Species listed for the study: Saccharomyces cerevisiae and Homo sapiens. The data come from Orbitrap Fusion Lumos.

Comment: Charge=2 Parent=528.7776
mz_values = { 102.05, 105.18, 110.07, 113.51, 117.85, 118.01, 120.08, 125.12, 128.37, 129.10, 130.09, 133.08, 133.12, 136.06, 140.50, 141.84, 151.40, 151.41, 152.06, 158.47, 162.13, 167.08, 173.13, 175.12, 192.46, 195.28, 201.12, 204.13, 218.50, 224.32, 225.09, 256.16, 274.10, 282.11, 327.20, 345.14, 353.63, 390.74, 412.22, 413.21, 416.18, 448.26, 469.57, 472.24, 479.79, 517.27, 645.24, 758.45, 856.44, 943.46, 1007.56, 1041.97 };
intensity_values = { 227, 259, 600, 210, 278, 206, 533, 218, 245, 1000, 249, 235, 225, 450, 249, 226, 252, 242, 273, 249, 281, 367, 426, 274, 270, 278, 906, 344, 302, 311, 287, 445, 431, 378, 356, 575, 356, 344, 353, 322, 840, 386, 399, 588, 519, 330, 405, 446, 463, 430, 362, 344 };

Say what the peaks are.
y(1)-H2O 129.10; b(2) 201.12; y(8)^2 472.24; Imm-F 120.08; p-H3PO4^2 479.79; y(7) 856.44; y(7)-H3PO4 758.45; b(5)-H3PO4^2 256.16; y(8) 943.46; a(2) 173.13; y(4) 448.26; y(2) 204.13; y(5)-H3PO4 517.27; y(1)-NH3 130.09

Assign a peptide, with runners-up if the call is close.
ISLKS(ph)PFGK [99%]

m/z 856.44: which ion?
m/z 856.44 is identified as y(7), representing the last 7 residues (LKSPFGK), charge 1+.

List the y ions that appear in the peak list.
y2, y4, y7 and y8.

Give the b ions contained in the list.
b2.

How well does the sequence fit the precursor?
The calculated m/z comes out at 528.7781, for an error of -0.9 ppm.